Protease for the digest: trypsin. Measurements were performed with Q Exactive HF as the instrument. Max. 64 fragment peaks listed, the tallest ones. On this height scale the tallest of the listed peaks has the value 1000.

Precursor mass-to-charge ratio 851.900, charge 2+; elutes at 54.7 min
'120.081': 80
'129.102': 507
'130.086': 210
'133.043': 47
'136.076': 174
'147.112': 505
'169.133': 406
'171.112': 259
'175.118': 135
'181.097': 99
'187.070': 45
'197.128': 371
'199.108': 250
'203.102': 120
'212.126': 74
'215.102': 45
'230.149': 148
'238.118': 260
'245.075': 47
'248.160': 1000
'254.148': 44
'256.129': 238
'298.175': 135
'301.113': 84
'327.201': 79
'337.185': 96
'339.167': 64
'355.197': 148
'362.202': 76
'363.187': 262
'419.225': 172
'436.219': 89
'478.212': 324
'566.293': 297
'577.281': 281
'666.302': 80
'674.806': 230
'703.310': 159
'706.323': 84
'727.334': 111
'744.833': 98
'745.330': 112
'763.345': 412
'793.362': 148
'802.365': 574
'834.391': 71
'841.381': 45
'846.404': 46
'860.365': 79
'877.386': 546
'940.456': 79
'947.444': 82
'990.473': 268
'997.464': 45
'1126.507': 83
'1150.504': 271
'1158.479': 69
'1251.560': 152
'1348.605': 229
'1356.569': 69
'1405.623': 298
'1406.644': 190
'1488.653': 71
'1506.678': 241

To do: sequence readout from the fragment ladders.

For precursor m/z 851.900 and charge 2+: neutral mass 1701.785 Da.

Take water plus a proton (19.018) as the start and read the y series from the C-terminus:
y1 147.112: +128.094 = K
y2 248.160: +101.048 = T
y3 363.187: +115.027 = D
y4 478.212: +115.025 = D
y5 577.281: +99.069 = V
y6 706.323: +129.042 = E
y7 763.345: +57.022 = G
y8 877.386: +114.041 = N
y9 990.473: +113.087 = L/I
y10 1150.504: +160.031 = C(+57.02)
y11 1251.560: +101.056 = T
y12 1348.605: +97.045 = P
y13 1405.623: +57.018 = G
y14 1506.678: +101.055 = T
Final y -> MH+: 196.11 = maybe P + V; order not shown

The b ions, taken from the N-terminus, build up from a proton (1.007):
b2 197.128: +196.121 = maybe P + V; order not shown
b3 298.175: +101.047 = T
b4 355.197: +57.022 = G
b 940.456: +585.259 = an unassigned stretch
b 997.464: +57.008 = G
b 1126.507: +129.043 = E

Partial sequence: <196.121>TGPTC(cam)LNGEVDDTK. I and L are not distinguished.

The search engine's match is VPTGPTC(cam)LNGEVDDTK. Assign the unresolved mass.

Gap 196.121 -> VP (196.121)
Peptide mass: 1701.788 Da (calculated).

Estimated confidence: 99%
Identified fragments:
y1-18 129.102
y1-17 130.086
imm(C(cam)) 133.043
y1 147.112
a2 169.133
int(PT-28) 171.112
int(PT-18) 181.097
int(GE) 187.070
b2 197.128
int(PT) 199.108
int(VD) 215.102
y2-18 230.149
int(PTG-18) 238.118
y2 248.160
int(PTG) 256.129
b3 298.175
int(NGE) 301.113
a4 327.201
b4-18 337.185
b4 355.197
y3 363.187
y4 478.212
y5 577.281
y12(2+) 674.806
y13(2+) 703.310
y6 706.323
y14-18(2+) 744.833
y7-18 745.330
y7 763.345
y15-18(2+) 793.362
y15(2+) 802.365
y8-17 860.365
y8 877.386
b9 940.456
y9 990.473
b10 997.464
b11 1126.507
y10 1150.504
y11 1251.560
y12 1348.605
y13 1405.623
y14-18 1488.653
y14 1506.678